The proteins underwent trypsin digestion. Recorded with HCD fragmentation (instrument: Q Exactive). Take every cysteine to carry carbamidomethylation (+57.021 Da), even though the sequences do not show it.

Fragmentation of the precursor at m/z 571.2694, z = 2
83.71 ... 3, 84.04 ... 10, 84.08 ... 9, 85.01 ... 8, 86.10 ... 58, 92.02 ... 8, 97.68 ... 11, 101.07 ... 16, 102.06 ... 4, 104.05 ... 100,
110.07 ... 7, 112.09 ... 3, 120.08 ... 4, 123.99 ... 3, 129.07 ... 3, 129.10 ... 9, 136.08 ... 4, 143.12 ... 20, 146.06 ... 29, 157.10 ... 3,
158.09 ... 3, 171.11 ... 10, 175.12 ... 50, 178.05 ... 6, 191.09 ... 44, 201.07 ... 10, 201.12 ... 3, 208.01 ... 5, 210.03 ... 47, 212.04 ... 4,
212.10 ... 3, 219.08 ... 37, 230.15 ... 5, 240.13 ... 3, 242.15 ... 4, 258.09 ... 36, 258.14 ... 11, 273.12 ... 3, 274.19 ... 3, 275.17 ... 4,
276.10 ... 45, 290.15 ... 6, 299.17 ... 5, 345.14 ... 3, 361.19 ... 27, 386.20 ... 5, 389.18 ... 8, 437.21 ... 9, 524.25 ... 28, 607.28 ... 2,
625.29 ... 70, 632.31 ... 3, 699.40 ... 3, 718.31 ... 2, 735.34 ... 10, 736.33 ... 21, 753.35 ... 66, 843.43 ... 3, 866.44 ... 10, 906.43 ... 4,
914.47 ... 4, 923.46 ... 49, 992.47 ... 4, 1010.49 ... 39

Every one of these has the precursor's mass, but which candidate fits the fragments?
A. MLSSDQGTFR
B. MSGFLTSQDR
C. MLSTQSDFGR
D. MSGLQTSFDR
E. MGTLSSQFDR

(D)

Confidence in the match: 0.99
Fragment assignments: 84.04 Imm-Q-NH3; 86.10 Imm-L/I; 101.07 Imm-Q; 104.05 Imm-M; 112.09 Imm-R-NH3; 120.08 Imm-F; 143.12 int(GL-CO); 158.09 y1-NH3; 171.11 int(GL); 175.12 y1; 191.09 a2; 201.07 b2-H2O; 219.08 b2; 240.13 int(SGL-H2O); 242.15 int(LQ); 258.09 b3-H2O; 258.14 int(SGL); 273.12 y2-NH3; 276.10 b3; 290.15 y2; 299.17 int(GLQ); 361.19 a4; 386.20 int(SGLQ); 389.18 b4; 437.21 y3; 524.25 y4; 607.28 y5-H2O; 625.29 y5; 735.34 y6-H2O; 736.33 y6-NH3; 753.35 y6; 866.44 y7; 906.43 y8-NH3; 923.46 y8; 992.47 y9-H2O; 1010.49 y9